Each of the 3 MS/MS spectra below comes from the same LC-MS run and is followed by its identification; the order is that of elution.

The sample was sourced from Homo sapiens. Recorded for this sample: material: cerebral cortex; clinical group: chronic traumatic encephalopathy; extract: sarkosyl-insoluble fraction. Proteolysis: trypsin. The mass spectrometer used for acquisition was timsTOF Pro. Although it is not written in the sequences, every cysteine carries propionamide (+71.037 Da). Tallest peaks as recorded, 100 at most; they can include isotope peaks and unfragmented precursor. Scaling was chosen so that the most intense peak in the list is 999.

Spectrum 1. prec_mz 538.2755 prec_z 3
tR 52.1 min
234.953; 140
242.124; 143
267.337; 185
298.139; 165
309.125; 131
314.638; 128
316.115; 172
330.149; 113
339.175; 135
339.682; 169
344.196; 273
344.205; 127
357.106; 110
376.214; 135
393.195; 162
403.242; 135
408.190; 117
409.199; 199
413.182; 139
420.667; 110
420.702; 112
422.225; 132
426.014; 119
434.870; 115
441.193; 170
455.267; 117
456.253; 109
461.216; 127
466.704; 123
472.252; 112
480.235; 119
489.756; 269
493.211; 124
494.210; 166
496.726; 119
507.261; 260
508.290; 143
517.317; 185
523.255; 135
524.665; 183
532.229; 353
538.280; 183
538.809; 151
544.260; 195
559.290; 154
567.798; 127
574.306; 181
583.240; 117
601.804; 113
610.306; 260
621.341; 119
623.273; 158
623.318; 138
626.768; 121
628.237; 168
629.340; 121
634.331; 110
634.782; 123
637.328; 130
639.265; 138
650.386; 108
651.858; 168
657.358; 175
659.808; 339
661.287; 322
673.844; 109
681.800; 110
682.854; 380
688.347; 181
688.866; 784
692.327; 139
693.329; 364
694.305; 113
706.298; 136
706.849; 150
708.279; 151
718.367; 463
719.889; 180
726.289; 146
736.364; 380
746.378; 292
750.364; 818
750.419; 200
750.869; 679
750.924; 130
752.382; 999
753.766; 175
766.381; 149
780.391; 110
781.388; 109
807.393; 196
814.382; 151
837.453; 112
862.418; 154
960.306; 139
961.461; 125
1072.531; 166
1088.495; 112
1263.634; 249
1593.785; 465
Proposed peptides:
#1 LAENIHELWVM(+15.99)NK (90%)
Calculated monoisotopic mass: 1611.8079 Da; Matched intensity: 17%; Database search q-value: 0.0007; Protein's organism: Homo sapiens; Residues the ladder does not order: A2-I5, M11-K13
Peak identities:
408.190: y3
507.261: y4
693.329: y5
1072.531: y8
750.364: y12++
339.682: b6++
807.393: b7
629.340: y5-CH4SO
718.367: y12-CH4SO++
750.869: y12++ isotope

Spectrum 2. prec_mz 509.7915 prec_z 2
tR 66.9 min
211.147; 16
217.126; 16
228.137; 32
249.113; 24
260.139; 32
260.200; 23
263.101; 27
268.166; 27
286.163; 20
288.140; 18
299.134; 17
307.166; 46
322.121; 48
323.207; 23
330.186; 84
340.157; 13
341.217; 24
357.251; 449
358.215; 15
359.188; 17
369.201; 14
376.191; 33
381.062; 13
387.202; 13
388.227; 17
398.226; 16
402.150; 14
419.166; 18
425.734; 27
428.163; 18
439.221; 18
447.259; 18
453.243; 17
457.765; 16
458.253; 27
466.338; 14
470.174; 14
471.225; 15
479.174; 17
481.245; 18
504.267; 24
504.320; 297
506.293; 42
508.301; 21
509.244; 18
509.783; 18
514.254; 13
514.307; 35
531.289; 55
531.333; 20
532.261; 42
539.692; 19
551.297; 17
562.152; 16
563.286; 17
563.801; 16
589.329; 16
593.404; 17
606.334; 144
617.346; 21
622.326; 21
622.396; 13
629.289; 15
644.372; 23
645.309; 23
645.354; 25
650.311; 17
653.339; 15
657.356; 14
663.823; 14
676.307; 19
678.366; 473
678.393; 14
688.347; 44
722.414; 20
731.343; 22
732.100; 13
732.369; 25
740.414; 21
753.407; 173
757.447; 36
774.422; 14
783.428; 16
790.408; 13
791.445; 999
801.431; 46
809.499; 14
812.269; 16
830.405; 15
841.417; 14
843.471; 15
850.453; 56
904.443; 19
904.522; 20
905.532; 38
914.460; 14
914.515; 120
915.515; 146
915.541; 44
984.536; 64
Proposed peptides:
#1 NILCFPIK (99%)
Calculated monoisotopic mass: 1017.5681 Da; Matched intensity: 51%; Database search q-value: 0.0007; Protein's organism: Homo sapiens; Residues the ladder does not order: I7-K8
Peak identities:
260.200: y2
357.251: y3
504.320: y4
678.366: y5
791.445: y6
904.522: y7
228.137: b2
341.217: b3
774.422: y6-NH3
323.207: b3-H2O
645.309: b5-NH3
288.140: internal LC
322.121: internal CF
358.215: internal FPI
532.261: internal LCFP

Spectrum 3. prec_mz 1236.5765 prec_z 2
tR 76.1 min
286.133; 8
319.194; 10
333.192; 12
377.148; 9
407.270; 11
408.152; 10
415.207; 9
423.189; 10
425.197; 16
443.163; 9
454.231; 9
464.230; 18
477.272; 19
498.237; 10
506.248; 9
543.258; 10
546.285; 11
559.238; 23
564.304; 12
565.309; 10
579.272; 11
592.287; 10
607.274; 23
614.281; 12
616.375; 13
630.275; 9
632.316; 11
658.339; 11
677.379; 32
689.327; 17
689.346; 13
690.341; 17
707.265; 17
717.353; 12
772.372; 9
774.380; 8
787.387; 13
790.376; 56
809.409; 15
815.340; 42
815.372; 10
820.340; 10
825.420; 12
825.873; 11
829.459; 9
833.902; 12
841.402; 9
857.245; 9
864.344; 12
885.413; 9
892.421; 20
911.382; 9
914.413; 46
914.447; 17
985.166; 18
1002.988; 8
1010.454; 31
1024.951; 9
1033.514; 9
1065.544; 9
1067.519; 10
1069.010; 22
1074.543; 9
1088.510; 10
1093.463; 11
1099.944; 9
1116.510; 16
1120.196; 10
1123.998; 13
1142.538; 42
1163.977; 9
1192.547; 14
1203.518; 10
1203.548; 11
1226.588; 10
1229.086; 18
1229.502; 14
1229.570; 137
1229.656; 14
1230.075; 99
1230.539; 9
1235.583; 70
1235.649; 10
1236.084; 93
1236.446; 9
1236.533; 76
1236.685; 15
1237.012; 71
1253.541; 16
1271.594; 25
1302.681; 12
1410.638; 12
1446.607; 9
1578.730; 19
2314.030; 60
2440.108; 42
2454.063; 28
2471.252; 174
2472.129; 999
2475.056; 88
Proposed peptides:
#1 VGAVGDSGFVSSEDVFETGPAMASR (90%)
Calculated monoisotopic mass: 2471.1275 Da; Matched intensity: 35%; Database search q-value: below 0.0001; Protein's organism: Homo sapiens; Residues the ladder does not order: V1-F9, V10-E13, D14-T18, P20-A21, A23-R25
Peak identities:
333.192: y3
464.230: y4
632.316: y6
689.346: y7
790.376: b9
1192.547: b13
772.372: b9-H2O
2472.129: precursor